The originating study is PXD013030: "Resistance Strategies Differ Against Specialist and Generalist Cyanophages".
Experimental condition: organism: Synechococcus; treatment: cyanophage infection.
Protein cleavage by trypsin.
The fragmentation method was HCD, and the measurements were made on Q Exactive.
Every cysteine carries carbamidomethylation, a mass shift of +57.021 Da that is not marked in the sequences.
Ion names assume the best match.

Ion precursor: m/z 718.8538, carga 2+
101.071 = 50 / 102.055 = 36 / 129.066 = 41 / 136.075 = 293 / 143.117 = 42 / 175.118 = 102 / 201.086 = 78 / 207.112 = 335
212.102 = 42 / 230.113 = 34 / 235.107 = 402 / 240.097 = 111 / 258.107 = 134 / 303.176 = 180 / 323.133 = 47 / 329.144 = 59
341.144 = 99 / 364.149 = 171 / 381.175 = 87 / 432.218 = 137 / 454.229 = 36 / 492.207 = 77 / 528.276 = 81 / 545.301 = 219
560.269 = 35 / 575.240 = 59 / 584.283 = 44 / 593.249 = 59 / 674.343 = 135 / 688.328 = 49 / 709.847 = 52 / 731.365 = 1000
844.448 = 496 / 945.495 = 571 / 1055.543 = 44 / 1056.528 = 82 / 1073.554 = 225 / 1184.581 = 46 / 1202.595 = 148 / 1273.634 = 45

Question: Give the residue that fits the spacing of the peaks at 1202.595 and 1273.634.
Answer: Taking the difference yields 71.039, in agreement with alanine (A), residue mass 71.037.

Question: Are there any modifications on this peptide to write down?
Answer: Negative.

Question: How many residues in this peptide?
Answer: Residues: 12.

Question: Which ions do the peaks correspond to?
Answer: 175.12: y1+ | 303.18: y2+ | 432.22: y3+ | 545.30: y4+ | 674.34: y5+ | 731.37: y6+ | 844.45: y7+ | 945.50: y8+ | 1073.55: y9+ | 1202.60: y10+ | 1273.63: y11+ | 235.11: b2+ | 364.15: b3+ | 492.21: b4+ | 593.25: b5+ | 528.28: y4-NH3+ | 1055.54: y9-H2O+ | 1056.53: y9-NH3+ | 1184.58: y10-H2O+ | 575.24: b5-H2O+ | 688.33: b6-H2O+ | 207.11: a2+ | 709.85: precursor-H2O++ | 201.09: internal AE | 212.10: internal QT-H2O | 230.11: internal QT | 240.10: internal EQ-H2O | 258.11: internal EQ | 329.14: internal AEQ | 101.07: Q immonium | 102.06: E immonium | 136.08: Y immonium

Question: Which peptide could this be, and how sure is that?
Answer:
1) YAEQTLGELEQR (confidence 0.99)

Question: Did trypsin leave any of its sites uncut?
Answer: It has none.

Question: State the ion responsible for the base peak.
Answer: The peak at m/z 731.365 is the ion y6+, which here means the last 6 residues (GELEQR), charge 1+.

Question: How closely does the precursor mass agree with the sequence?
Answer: Calc. m/z 718.8544, error -0.9 ppm.

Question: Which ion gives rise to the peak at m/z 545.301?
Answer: Peak m/z 545.301 -> y4+: the last 4 residues (LEQR), charge 1+.